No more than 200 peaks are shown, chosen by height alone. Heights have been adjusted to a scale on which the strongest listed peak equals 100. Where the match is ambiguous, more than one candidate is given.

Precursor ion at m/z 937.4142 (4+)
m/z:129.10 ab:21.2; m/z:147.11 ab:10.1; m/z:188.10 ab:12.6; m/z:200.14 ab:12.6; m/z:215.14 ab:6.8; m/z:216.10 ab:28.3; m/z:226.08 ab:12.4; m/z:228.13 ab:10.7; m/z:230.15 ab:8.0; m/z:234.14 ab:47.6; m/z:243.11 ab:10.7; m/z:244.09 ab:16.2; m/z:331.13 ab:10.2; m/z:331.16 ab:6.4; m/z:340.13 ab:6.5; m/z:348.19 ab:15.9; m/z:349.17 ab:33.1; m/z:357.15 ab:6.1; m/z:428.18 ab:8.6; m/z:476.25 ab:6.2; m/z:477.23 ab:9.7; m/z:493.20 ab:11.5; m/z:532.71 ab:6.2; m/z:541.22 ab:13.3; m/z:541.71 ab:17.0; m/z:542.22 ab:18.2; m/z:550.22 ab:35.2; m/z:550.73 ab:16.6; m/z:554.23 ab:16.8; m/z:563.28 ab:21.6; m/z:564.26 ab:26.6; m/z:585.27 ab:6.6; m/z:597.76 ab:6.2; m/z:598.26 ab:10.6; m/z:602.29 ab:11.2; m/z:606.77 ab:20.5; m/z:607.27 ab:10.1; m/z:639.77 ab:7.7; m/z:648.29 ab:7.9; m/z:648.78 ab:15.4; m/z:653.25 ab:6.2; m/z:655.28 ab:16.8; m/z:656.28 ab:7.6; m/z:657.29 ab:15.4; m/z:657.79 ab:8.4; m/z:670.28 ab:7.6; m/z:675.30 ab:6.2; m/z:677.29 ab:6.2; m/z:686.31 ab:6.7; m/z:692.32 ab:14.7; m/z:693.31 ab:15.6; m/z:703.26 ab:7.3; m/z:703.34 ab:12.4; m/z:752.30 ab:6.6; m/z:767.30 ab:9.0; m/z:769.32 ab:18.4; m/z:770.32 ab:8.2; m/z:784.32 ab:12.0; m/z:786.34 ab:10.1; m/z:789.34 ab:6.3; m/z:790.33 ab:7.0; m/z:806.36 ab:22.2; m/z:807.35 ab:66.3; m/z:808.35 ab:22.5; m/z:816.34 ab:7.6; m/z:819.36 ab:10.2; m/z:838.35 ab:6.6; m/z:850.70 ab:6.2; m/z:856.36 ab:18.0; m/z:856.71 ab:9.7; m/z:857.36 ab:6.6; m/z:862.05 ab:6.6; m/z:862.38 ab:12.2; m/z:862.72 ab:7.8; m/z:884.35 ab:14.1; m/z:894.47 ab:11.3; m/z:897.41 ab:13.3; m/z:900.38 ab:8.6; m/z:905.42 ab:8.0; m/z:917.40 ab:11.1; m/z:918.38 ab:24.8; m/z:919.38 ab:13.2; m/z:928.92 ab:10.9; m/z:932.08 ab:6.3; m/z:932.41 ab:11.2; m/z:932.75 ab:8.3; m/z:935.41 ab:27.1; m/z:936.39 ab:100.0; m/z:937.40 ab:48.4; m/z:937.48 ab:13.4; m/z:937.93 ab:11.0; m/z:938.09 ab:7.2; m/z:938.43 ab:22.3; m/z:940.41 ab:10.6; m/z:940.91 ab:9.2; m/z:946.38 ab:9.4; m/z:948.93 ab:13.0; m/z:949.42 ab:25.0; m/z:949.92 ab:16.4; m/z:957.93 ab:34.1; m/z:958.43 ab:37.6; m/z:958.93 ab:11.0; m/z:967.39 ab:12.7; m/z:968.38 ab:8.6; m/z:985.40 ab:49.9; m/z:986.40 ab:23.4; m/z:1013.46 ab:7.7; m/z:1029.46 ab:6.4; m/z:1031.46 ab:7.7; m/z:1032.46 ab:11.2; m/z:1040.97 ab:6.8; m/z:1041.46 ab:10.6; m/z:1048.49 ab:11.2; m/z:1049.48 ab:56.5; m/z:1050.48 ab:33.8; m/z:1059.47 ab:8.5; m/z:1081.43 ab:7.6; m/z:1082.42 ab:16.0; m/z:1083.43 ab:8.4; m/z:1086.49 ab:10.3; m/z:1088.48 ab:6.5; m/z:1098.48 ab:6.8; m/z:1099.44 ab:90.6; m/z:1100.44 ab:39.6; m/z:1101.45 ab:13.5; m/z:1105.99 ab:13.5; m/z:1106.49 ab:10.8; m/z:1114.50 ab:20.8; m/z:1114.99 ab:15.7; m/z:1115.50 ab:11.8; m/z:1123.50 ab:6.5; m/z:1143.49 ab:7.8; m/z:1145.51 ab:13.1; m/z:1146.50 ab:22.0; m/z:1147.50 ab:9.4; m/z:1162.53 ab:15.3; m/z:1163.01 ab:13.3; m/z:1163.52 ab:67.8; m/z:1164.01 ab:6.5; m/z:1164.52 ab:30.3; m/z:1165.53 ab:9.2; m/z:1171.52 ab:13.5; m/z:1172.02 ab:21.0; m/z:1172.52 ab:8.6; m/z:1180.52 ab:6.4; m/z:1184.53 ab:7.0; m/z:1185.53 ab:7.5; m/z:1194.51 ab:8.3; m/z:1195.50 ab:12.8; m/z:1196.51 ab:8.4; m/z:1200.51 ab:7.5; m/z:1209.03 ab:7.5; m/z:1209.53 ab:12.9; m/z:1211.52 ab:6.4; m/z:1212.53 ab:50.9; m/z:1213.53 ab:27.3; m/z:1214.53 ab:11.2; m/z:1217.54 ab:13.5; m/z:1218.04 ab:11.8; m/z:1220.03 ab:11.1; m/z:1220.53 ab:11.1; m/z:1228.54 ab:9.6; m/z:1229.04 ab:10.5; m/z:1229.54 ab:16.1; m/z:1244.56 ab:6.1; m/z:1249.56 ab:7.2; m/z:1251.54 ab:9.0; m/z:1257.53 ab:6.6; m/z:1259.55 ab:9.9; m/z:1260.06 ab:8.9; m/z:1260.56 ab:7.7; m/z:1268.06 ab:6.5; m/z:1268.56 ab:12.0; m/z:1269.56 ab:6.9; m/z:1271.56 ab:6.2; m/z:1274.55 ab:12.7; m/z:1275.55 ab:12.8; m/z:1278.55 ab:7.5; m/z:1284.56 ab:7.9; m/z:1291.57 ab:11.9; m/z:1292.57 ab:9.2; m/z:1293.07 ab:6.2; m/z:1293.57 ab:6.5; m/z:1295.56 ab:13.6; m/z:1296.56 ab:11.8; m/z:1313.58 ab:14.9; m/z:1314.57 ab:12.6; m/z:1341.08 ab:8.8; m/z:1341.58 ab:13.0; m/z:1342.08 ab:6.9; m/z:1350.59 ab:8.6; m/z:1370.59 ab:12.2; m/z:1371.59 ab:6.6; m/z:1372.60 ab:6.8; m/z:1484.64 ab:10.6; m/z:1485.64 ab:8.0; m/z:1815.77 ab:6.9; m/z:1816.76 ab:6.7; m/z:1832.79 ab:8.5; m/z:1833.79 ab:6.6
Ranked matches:
1. NTSNHTNSENLTGNSTKNPSENNQN(deam)LENESQNSK, 65%
2. NTSNHTNSENLTGNSTKNPSENNQNLENESQN(deam)SK, 30%
Neutral mass: 3745.628 Da
Annotated peaks under the best match: 147.11 y1 +K, 234.14 y2 +S, 348.19 y3 +N, 476.25 y4 +Q, 563.28 y5 +S, 692.32 y6 +E, 806.36 y7 +N, 935.41 y8 +E, 1048.49 y9 +L, 1163.52 y10 +N(deam), 1291.57 y11 +Q, 1832.79 y16, 1217.54 y22^2, 1268.06 y23^2 +T, 1031.46 y28^3, 216.10 b2 +NT, 554.23 b5 +SNH, 655.28 b6 +T, 769.32 b7 +N, 856.36 b8 +S, 985.40 b9 +E, 493.20 b9^2, 1099.44 b10 +N, 550.22 b10^2, 1212.53 b11 +L, 606.77 b11^2, 1313.58 b12 +T, 657.29 b12^2, 1370.59 b13 +G, 1484.64 b14 +N, 786.34 b15^2 +S, 957.93 b18^2 +TKN, 1114.50 b21^2 +PSE, 1171.52 b22^2 +N, 1228.54 b23^2 +N, 819.36 b23^3, 862.05 b24^3 +Q, 900.38 b25^3 +N(deam), 129.10 y1-18, 331.16 y3-17, 675.30 y6-17, 789.34 y7-17, 917.40 y8-18, 918.38 y8-17, 1145.51 y10-18, 1146.50 y10-17, 1274.55 y11-17, 816.34 y14-17^2, 1815.77 y16-17, 1029.46 y18-17^2, 1123.50 y20-17^2, 1180.52 y21-17^2, 1209.03 y22-17^2, 1259.55 y23-17^2, 752.30 b7-17, 838.35 b8-18, 967.39 b9-18, 1081.43 b10-18, 1082.42 b10-17, 541.22 b10-18^2, 541.71 b10-17^2, 1194.51 b11-18, 1195.50 b11-17, 597.76 b11-18^2, 598.26 b11-17^2, 1295.56 b12-18, 648.29 b12-18^2, 648.78 b12-17^2, 677.29 b13-17^2, 948.93 b18-18^2, 949.42 b18-17^2, 1040.97 b20-18^2, 1041.46 b20-17^2, 1105.99 b21-17^2, 1163.01 b22-17^2, 1220.03 b23-17^2, 1341.08 b25-18^2, 188.10 a2, 1184.53 a11, 1249.56 precursor^3, 200.14 internal NL-28, 215.14 internal LT, 226.08 internal EN-18, 228.13 internal NL, 230.15 internal TK, 243.11 internal NQ, 244.09 internal EN, 331.13 internal NSE, 357.15 internal NNQ, 428.18 internal NPSE, 542.22 internal PSENN, 670.28 internal PSENNQ, 550.73 b10^2 13C, 607.27 b11^2 13C, 656.28 b6 13C, 657.79 b12^2 13C, 770.32 b7 13C, 857.36 b8 13C, 862.38 b24^3 13C, 862.72 b24^3 13C2, 919.38 y8-17 13C, 949.92 b18-17^2 13C, 958.43 b18^2 13C, 958.93 b18^2 13C2, 968.38 b9-18 13C, 986.40 b9 13C, 1083.43 b10-17 13C, 1100.44 b10 13C, 1101.45 b10 13C2, 1106.49 b21-17^2 13C, 1114.99 b21^2 13C, 1115.50 b21^2 13C2, 1147.50 y10-17 13C, 1164.52 y10 13C, 1165.53 y10 13C2, 1172.02 b22^2 13C, 1172.52 b22^2 13C2, 1185.53 a11 13C, 1196.51 b11-17 13C, 1209.53 y22-17^2 13C, 1213.53 b11 13C, 1214.53 b11 13C2, 1218.04 y22^2 13C, 1220.53 b23-17^2 13C, 1229.04 b23^2 13C, 1229.54 b23^2 13C2, 1260.06 y23-17^2 13C, 1260.56 y23-17^2 13C2, 1268.56 y23^2 13C, 1275.55 y11-17 13C, 1292.57 y11 13C, 1293.57 y11 13C2, 1296.56 b12-18 13C, 1314.57 b12 13C, 1341.58 b25-18^2 13C, 1342.08 b25-18^2 13C2, 1371.59 b13 13C, 1372.60 b13 13C2, 1485.64 b14 13C, 1816.76 y16-17 13C, 1833.79 y16 13C

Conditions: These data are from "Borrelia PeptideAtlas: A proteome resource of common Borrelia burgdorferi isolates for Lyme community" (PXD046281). Origin (species): Borreliella burgdorferi. Conditions of this sample: run type: fraction series; strain: B31-5A4; extract: total proteome, high pH reversed-phase fractionation; fraction: fraction 7.